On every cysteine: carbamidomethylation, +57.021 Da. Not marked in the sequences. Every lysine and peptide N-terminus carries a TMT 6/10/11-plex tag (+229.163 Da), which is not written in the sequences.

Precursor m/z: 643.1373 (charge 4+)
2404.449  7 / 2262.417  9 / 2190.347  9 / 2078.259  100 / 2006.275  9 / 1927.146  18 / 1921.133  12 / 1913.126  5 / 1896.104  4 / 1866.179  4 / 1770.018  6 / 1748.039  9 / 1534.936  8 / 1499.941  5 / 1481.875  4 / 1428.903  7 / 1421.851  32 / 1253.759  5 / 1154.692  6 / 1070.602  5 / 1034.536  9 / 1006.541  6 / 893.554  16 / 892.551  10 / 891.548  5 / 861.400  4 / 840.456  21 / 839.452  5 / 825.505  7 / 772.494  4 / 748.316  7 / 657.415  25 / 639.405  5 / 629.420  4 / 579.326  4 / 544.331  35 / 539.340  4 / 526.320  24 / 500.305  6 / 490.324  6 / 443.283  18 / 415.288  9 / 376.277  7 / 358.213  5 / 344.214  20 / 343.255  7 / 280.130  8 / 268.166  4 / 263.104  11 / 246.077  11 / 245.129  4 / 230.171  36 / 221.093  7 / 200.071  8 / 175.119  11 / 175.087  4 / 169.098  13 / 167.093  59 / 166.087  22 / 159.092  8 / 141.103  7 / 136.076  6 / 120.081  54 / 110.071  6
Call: NVTLPAVFKAPIRPDIVNF [99%]
Modifications: only the fixed ones
Elemental formula: C116[13C]8H199N27[15N]2O29
Error: +0.1 ppm
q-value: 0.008
Protein: Large ribosomal subunit protein uL4 (RPL4, P36578)
Protein positions: 21-39
Species: Homo sapiens
Neutral mass: 2568.520 Da
Termini: one end was not made by the enzyme
Stretches of unproven order: P5-A6, V7-F8, P11-R13, P14-D15, I16-V17
Peak annotations:
b15: 2078.259
Imm-F: 120.081
intact tag: 230.171
b3: 544.331
b4: 657.415
b3-H2O: 526.320
y1: 166.087
b1: 344.214
b2: 443.283
int(PA): 169.098
y2-NH3: 263.104
a2: 415.288
y2: 280.130
b6: 825.505
int(PA-CO): 141.103
b9: 1428.903
b18: 2404.449
y11+++: 500.305
b4-H2O: 639.405
b10: 1499.941
y15: 1913.126
y9: 1070.602
b13: 1866.179
int(PAVFK): 772.494
y15-NH3: 1896.104
int(PAV): 268.166
a4: 629.420
y11-NH3: 1481.875
int(PIRPD): 579.326

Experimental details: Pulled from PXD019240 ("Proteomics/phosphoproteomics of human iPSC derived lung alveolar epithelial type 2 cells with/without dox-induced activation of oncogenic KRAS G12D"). Organism: Homo sapiens. Sample conditions: strain: iPSC line with NKX2-1 GFP and SFTPC tdTomato reporters; material: iPSC-derived alveolar epithelial type 2 cells; genotype: doxycycline-inducible KRAS G12D in AAVS1; extract: whole proteome; tmt mix: doxycycline vs vehicle. Protease used: trypsin. Recorded on Q Exactive HF-X. The software merged each recognised isotope cluster into one peak at charge 1.